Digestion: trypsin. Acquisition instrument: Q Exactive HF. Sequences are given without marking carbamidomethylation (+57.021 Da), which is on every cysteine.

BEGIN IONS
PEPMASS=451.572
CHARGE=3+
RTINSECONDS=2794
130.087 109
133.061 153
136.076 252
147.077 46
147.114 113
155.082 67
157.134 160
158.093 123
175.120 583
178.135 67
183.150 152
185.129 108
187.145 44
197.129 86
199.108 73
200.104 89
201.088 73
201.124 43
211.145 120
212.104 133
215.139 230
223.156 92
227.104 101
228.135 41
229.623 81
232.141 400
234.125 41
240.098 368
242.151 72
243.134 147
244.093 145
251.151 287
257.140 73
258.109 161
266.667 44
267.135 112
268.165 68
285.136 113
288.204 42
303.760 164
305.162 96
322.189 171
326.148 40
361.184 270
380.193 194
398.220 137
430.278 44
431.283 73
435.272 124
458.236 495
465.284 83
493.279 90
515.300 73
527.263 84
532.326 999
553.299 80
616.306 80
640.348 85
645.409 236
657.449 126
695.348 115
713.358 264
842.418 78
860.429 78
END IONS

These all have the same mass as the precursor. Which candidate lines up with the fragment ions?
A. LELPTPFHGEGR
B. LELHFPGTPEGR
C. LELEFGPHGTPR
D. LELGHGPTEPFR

Final answer: B, LELHFPGTPEGR. In terms of matched b and y ions, the counts are 4 for A, 11 for B, 3 for C and 3 for D.

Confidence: 99%
Fragment assignments: 158.093 is y1-NH3; 175.120 is y1; 215.139 is a2; 229.623 is y4++; 232.141 is y2; 243.134 is b2; 361.184 is y3; 380.193 is int. ELH; 398.220 is int. LHF; 458.236 is y4; 465.284 is a4; 493.279 is b4; 527.263 is int. ELHF; 616.306 is y6; 640.348 is b5; 695.348 is y7-H2O; 713.358 is y7; 842.418 is y8-H2O; 860.429 is y8